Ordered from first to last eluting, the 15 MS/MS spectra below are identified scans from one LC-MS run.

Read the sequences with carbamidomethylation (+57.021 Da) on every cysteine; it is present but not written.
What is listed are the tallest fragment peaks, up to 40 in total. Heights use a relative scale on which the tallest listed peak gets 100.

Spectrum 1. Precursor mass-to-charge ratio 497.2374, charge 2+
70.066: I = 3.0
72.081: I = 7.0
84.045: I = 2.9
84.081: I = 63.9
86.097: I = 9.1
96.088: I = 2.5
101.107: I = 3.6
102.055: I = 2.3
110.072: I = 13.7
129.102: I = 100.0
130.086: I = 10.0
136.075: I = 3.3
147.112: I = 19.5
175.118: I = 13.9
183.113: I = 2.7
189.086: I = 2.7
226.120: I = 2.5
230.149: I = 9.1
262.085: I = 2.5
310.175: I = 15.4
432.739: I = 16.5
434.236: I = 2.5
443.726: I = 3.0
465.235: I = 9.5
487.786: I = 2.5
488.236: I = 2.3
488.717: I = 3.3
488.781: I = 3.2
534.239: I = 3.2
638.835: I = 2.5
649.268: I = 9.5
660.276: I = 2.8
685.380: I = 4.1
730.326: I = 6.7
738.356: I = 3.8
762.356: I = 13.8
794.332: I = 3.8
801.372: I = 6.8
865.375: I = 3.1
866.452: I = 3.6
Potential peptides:
  KALDDEM(+15.99)R | fairly confident
Bond coverage: 3 of 7
Marked peaks:
84.045 → immonium E-H2O
84.081 → immonium K-NH3
86.097 → immonium L/I
101.107 → a1+
102.055 → immonium E
175.118 → y1+
183.113 → b2-NH3+
465.235 → precursor-CH4SO++
488.236 → precursor-H2O++
488.717 → precursor-NH3++
794.332 → y6+
801.372 → y7-CH4SO+
865.375 → y7+

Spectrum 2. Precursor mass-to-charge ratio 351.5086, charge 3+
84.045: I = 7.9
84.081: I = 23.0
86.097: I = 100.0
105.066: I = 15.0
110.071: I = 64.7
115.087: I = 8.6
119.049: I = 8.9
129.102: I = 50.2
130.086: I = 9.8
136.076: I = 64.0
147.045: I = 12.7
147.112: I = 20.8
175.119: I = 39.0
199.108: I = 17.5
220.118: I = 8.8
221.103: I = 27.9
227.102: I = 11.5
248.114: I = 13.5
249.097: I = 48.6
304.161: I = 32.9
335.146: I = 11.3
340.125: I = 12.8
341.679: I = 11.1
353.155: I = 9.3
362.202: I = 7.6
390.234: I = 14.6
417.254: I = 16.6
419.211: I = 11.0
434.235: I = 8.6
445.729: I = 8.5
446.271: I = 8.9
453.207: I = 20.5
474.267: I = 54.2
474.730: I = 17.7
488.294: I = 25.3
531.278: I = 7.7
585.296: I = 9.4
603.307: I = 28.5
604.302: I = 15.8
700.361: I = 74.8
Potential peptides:
  SQHPEGLER | confident
Bond coverage: 6 of 8
Marked peaks:
84.045 → immonium E-H2O
86.097 → immonium L/I
110.071 → immonium H
175.119 → y1+
199.108 → internal-PE-CO
227.102 → internal-PE
304.161 → y2+
335.146 → b3-H2O+
341.679 → y6-H2O++
353.155 → b3+
419.211 → y7++
474.267 → y4+
474.730 → y8-NH3++
585.296 → y5-H2O+
603.307 → y5+
700.361 → y6+

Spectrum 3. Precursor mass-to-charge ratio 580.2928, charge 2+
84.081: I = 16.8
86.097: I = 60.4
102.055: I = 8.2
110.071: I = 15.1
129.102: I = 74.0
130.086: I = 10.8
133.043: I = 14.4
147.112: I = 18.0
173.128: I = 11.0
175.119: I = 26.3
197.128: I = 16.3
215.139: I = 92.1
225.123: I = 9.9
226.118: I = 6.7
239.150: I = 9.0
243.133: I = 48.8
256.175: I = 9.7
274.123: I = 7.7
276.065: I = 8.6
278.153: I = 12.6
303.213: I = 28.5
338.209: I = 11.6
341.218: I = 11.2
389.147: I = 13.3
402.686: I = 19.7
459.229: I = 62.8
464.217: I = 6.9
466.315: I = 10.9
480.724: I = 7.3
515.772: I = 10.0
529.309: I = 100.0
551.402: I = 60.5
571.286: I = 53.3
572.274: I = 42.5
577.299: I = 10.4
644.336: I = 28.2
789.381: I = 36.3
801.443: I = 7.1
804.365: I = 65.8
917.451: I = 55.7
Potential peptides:
  EILCDPEKR | confident
Bond coverage: 7 of 8
Marked peaks:
84.081 → immonium K-NH3
86.097 → immonium L/I
102.055 → a1+
133.043 → immonium C(cam)
175.119 → y1+
215.139 → a2+
225.123 → b2-H2O+
243.133 → b2+
274.123 → internal-LC
276.065 → internal-CD
303.213 → y2+
338.209 → b3-H2O+
389.147 → internal-LCD
402.686 → y6++
459.229 → y7++
515.772 → y8++
529.309 → y4+
571.286 → precursor-H2O++
644.336 → y5+
804.365 → y6+
917.451 → y7+

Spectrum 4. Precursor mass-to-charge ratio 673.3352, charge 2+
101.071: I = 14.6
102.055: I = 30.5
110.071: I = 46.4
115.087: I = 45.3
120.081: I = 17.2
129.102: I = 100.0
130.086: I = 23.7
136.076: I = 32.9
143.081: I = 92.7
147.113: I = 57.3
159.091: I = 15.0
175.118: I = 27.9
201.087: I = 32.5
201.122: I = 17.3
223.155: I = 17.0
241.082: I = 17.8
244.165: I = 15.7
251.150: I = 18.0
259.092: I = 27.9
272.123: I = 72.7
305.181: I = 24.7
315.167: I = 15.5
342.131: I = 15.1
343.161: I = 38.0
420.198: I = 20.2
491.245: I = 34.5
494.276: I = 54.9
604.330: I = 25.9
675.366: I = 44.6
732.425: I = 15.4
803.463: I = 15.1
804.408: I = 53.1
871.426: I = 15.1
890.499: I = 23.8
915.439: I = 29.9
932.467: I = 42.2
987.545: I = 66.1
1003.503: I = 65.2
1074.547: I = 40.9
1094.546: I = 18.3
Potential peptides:
  AAEAAQEALADSAK | confident
Bond coverage: 10 of 13
Marked peaks:
101.071 → immonium Q
102.055 → immonium E
115.087 → a2+
129.102 → y1-H2O+
130.086 → y1-NH3+
143.081 → b2+
147.113 → y1+
201.087 → internal-AE
201.122 → y2-NH3+
272.123 → b3+
305.181 → y3+
315.167 → a4+
343.161 → b4+
491.245 → y5+
604.330 → y6+
675.366 → y7+
804.408 → y8+
915.439 → y9-NH3+
932.467 → y9+
1003.503 → y10+
1074.547 → y11+
Probably mixed in: EETPSAAQIATTK, charge 2, m/z 673.84; its peaks: b2+ 259.092, y7+ 732.425, y8+ 803.463, y9+ 890.499, y10+ 987.545

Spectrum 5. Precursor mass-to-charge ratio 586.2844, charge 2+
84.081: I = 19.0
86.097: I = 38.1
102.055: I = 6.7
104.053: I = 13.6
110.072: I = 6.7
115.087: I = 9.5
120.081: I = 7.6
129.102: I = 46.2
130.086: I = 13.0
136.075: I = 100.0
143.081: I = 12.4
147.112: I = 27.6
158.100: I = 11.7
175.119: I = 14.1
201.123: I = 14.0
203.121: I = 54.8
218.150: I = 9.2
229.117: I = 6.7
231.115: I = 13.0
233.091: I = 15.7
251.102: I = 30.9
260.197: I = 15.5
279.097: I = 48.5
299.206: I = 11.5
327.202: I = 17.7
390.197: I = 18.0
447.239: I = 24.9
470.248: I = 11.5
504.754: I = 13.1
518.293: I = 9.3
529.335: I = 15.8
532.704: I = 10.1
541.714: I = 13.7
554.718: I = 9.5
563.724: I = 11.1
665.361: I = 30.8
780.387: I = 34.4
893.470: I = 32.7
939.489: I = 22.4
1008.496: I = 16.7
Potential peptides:
  YDLDFKNEK | confident
Bond coverage: 7 of 8
Marked peaks:
84.081 → immonium K-NH3
86.097 → immonium L/I
102.055 → immonium E
120.081 → immonium F
129.102 → y1-H2O+
130.086 → y1-NH3+
136.075 → immonium Y
147.112 → y1+
201.123 → internal-DL-CO
229.117 → internal-DL
251.102 → a2+
279.097 → b2+
390.197 → y3+
447.239 → y7++
504.754 → y8++
518.293 → y4+
665.361 → y5+
780.387 → y6+
893.470 → y7+
1008.496 → y8+

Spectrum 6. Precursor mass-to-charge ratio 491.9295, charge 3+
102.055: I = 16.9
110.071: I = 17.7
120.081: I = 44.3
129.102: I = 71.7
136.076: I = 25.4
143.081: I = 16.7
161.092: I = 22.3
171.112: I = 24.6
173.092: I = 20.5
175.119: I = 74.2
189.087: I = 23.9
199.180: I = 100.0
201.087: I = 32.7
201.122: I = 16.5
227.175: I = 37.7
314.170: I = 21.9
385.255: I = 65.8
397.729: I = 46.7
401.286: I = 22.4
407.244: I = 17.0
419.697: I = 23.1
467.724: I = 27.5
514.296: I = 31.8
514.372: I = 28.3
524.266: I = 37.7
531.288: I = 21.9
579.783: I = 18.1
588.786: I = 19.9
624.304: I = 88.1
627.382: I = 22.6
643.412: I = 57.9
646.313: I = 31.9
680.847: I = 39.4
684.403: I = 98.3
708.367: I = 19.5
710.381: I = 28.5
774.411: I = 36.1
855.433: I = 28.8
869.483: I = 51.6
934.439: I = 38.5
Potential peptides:
  ILAELCKDNIER | confident
Bond coverage: 9 of 11
Marked peaks:
102.055 → immonium E
175.119 → y1+
199.180 → a2+
227.175 → b2+
314.170 → internal-LAE
467.724 → y7++
524.266 → y8++
531.288 → y4+
579.783 → y9-H2O++
588.786 → y9++
624.304 → y10++
646.313 → y5+
680.847 → y11++
774.411 → y6+
934.439 → y7+

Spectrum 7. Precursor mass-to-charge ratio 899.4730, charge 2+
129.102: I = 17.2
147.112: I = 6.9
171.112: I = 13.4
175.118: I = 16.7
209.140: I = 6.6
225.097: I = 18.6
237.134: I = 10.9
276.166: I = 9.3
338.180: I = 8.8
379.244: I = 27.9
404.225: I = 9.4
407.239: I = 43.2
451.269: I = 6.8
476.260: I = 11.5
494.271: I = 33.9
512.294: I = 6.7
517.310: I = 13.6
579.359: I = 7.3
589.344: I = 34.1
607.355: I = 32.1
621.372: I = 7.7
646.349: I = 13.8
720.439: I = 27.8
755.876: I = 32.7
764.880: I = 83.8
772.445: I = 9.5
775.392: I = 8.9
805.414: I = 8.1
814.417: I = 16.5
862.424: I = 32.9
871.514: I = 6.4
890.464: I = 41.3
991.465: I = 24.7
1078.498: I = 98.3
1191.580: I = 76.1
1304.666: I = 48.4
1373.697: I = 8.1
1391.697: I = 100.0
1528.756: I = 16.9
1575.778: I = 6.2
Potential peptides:
  VAVHSLLSESEELQTR | confident
Bond coverage: 14 of 15
Marked peaks:
171.112 → b2+
175.118 → y1+
209.140 → internal-VH-CO
225.097 → internal-HS
237.134 → internal-VH
276.166 → y2+
338.180 → internal-HSL
379.244 → a4+
404.225 → y3+
407.239 → b4+
451.269 → internal-HSLL
476.260 → b5-H2O+
494.271 → b5+
517.310 → y4+
579.359 → a6+
589.344 → b6-H2O+
607.355 → b6+
646.349 → y5+
720.439 → b7+
755.876 → y13-H2O++
764.880 → y13++
775.392 → y6+
805.414 → y14-H2O++
814.417 → y14++
862.424 → y7+
890.464 → precursor-H2O++
991.465 → y8+
1078.498 → y9+
1191.580 → y10+
1304.666 → y11+
1373.697 → y12-H2O+
1391.697 → y12+
1528.756 → y13+

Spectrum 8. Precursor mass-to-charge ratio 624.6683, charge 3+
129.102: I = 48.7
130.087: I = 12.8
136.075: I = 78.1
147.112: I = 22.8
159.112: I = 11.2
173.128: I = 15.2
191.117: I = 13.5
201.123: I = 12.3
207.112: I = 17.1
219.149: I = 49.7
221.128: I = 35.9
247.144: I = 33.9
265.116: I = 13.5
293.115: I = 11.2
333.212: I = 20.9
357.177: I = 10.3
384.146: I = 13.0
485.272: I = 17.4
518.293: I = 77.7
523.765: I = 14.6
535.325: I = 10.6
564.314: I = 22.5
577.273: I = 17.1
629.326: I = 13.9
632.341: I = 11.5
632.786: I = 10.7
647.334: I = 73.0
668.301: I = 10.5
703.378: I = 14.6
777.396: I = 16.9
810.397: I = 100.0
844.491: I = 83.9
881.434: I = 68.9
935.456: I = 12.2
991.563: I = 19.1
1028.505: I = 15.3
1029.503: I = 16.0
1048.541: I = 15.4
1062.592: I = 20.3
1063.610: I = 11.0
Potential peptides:
  FVIKPTSAFAYEGQSVK | confident
Bond coverage: 8 of 16
Marked peaks:
129.102 → y1-H2O+
130.087 → y1-NH3+
136.075 → immonium Y
147.112 → y1+
219.149 → a2+
247.144 → b2+
333.212 → y3+
357.177 → internal-PTSA
518.293 → y5+
629.326 → y6-H2O+
647.334 → y6+
810.397 → y7+
844.491 → b8+
881.434 → y8+
991.563 → b9+
1028.505 → y9+
1029.503 → y9+ isotope
1062.592 → b10+

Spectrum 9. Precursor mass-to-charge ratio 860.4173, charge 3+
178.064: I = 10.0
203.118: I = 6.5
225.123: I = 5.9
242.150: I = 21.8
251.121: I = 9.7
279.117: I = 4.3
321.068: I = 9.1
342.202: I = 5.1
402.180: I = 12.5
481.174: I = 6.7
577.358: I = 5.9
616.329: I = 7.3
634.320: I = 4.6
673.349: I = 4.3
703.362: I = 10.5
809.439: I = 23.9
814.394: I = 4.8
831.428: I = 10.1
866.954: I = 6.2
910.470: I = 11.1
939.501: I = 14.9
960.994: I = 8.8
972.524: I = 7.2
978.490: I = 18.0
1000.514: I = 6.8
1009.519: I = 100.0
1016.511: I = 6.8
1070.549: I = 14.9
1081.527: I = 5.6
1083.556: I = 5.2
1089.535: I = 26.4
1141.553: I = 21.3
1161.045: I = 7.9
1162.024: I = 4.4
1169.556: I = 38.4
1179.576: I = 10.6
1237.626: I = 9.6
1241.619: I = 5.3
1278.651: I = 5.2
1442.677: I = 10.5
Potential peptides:
  LQCCPTSDGSAAVILANEDFVRR | fairly confident
Bond coverage: 8 of 22
Marked peaks:
225.123 → b2-NH3+
242.150 → b2+
321.068 → internal-CC
402.180 → b3+
577.358 → y4+
809.439 → y15++
866.954 → y16++
910.470 → y17++
960.994 → y18++
1000.514 → y19-H2O++
1009.519 → y19++
1089.535 → y20++
1161.045 → y21-NH3++
1169.556 → y21++

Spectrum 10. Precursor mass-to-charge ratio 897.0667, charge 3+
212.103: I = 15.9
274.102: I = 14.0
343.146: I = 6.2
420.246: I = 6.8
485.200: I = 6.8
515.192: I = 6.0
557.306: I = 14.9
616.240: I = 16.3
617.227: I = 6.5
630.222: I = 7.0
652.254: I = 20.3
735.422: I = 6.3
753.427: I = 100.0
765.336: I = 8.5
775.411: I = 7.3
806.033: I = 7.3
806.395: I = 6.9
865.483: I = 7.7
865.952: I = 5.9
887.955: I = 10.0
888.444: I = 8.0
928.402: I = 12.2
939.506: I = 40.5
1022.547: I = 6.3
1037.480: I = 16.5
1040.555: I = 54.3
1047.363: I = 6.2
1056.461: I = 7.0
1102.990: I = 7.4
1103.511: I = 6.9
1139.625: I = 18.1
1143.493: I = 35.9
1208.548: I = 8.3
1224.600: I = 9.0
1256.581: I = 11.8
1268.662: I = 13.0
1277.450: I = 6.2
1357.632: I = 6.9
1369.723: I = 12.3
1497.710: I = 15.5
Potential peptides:
  TGDPNMGDDGSSWTEVTWPVHTATK | confident
Bond coverage: 12 of 24
Marked peaks:
212.103 → internal-PN
274.102 → b3+
343.146 → internal-PNM
420.246 → y4+
485.200 → b5+
515.192 → internal-PNMGD
557.306 → y5+
616.240 → b6+
630.222 → internal-PNMGDD
735.422 → y7-H2O+
753.427 → y7+
806.033 → y22+++
939.506 → y8+
1022.547 → y9-H2O+
1037.480 → y19++
1040.555 → y9+
1047.363 → b11+
1102.990 → y20++
1139.625 → y10+
1208.548 → y22++
1268.662 → y11+
1369.723 → y12+

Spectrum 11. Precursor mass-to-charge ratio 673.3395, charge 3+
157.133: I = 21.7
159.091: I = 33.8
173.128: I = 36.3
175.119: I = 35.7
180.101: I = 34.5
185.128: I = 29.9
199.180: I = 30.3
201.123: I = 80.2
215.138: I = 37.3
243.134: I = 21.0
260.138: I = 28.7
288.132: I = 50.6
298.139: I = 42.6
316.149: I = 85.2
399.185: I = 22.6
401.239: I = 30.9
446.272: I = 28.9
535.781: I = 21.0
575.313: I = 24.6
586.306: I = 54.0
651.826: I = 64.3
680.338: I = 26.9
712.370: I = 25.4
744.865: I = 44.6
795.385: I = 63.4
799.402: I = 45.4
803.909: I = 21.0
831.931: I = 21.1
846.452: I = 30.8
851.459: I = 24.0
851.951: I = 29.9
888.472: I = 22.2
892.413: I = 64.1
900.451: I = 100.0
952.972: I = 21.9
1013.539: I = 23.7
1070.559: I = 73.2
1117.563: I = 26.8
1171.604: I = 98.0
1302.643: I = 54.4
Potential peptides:
  LSDITWMTGITSHEGTLR | confident
Bond coverage: 14 of 17
Marked peaks:
159.091 → immonium W
173.128 → a2+
175.119 → y1+
201.123 → b2+
215.138 → internal-IT
260.138 → internal-TW-CO
288.132 → internal-TW
298.139 → b3-H2O+
316.149 → b3+
446.272 → y4+
535.781 → y10++
575.313 → y5+
586.306 → y11++
651.826 → y12++
712.370 → y6+
744.865 → y13++
795.385 → y14++
799.402 → y7+
900.451 → y8+
1013.539 → y9+
1070.559 → y10+
1171.604 → y11+
1302.643 → y12+

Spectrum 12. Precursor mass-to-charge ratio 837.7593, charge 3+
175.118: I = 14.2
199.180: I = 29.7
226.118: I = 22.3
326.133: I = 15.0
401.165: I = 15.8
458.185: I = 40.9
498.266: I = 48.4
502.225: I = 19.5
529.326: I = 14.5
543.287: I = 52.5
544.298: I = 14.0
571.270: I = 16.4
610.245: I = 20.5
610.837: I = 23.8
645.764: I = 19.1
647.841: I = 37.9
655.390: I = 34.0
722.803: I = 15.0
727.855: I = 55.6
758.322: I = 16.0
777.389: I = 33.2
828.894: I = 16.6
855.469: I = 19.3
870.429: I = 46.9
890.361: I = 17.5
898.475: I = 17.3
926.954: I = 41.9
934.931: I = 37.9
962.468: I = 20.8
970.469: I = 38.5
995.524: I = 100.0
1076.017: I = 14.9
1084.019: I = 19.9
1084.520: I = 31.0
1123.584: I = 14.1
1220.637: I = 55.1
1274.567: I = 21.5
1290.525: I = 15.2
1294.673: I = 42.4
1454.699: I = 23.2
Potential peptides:
  LLDETSLWVCPINDSPKPPSSR | fairly confident
Bond coverage: 7 of 21
Marked peaks:
175.118 → y1+
199.180 → a2+
543.287 → y5+
647.841 → y12++
727.855 → y13++
777.389 → y14++
855.469 → y8+
870.429 → y15++
1294.673 → y12+
1454.699 → y13+

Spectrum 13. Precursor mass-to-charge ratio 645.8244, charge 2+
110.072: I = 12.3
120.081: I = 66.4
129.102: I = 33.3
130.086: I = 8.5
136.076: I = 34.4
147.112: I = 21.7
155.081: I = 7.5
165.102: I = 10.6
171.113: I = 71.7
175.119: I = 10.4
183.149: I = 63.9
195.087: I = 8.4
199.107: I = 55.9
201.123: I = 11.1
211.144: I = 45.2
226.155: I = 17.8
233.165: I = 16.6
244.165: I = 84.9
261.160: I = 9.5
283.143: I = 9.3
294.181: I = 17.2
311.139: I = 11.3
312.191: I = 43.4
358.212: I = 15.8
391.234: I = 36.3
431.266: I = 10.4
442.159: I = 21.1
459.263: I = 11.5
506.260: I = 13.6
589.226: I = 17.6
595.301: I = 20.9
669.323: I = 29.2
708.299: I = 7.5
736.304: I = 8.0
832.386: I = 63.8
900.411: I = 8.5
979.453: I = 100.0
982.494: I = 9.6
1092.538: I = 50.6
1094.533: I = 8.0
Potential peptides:
  TPLFYYDFPK | confident
Bond coverage: 9 of 9
Marked peaks:
120.081 → immonium F
129.102 → y1-H2O+
130.086 → y1-NH3+
136.076 → immonium Y
147.112 → y1+
171.113 → a2+
183.149 → internal-PL-CO
199.107 → b2+
211.144 → internal-PL
226.155 → y2-H2O+
233.165 → internal-LF-CO
244.165 → y2+
261.160 → internal-LF
283.143 → internal-FY-CO
294.181 → b3-H2O+
311.139 → internal-FY
312.191 → b3+
358.212 → internal-PLF
391.234 → y3+
431.266 → a4+
442.159 → internal-YYD
459.263 → b4+
506.260 → y4+
589.226 → internal-FYYD
595.301 → y9++
669.323 → y5+
832.386 → y6+
900.411 → b7+
979.453 → y7+
1092.538 → y8+

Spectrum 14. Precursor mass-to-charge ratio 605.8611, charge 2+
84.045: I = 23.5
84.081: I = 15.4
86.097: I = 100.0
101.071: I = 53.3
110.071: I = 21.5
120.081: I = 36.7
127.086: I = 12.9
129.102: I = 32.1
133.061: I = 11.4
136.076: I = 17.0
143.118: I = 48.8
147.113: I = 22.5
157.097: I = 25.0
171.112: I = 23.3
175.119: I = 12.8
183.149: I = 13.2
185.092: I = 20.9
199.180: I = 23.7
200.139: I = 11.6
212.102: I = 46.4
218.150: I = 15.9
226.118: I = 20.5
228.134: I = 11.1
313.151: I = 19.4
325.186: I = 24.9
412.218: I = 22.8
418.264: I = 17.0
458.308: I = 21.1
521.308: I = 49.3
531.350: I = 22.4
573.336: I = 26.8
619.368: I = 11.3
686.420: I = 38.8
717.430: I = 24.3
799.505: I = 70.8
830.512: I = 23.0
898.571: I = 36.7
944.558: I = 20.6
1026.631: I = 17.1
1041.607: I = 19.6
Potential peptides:
  SPQVLIDLIGR | confident
Bond coverage: 7 of 10
Marked peaks:
84.045 → immonium Q-NH3
86.097 → immonium L/I
101.071 → immonium Q
157.097 → a2+
175.119 → y1+
185.092 → b2+
313.151 → b3+
325.186 → internal-PQV
412.218 → b4+
458.308 → y4+
573.336 → y5+
686.420 → y6+
799.505 → y7+
898.571 → y8+
1026.631 → y9+

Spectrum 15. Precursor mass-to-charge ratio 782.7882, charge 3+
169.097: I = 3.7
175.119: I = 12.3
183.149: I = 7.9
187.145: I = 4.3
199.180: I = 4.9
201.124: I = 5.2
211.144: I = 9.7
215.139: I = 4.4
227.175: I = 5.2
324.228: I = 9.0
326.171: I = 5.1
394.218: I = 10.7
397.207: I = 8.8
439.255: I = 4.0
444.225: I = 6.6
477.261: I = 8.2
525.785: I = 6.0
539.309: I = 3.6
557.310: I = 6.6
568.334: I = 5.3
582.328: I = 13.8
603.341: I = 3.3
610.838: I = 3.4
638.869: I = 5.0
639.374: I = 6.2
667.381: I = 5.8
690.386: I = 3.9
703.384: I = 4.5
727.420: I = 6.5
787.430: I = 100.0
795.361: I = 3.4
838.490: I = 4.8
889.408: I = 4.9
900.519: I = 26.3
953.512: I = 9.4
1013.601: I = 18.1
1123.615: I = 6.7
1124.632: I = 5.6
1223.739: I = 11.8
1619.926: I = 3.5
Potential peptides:
  GIPAM(+15.99)KLPALDPLLLPSLTVDR | fairly confident
Bond coverage: 9 of 21
Marked peaks:
169.097 → internal-PA
175.119 → y1+
183.149 → internal-IP-CO
187.145 → internal-LT-CO
199.180 → internal-LL-CO
201.124 → internal-SL
211.144 → internal-IP
215.139 → internal-LT
227.175 → internal-LL
324.228 → internal-PLL
326.171 → internal-LDP
394.218 → y7++
397.207 → internal-PALD
439.255 → b9-H2O++
444.225 → internal-PAM(+15.99)K
557.310 → internal-PAM(+15.99)KL
603.341 → y5+
610.838 → b12++
667.381 → b13++
690.386 → y6+
727.420 → b7+
787.430 → y7+
900.519 → y8+
1013.601 → y9+
1123.615 → b11+
1223.739 → y11+
1619.926 → y15+

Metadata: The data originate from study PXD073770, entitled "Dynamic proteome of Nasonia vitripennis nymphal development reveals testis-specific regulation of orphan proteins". The sample originates from Nasonia vitripennis. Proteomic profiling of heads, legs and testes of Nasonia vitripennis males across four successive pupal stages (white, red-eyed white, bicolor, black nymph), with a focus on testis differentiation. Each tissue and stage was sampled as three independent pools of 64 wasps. The sample was digested using trypsin. Note that the instrument was Q Exactive HF.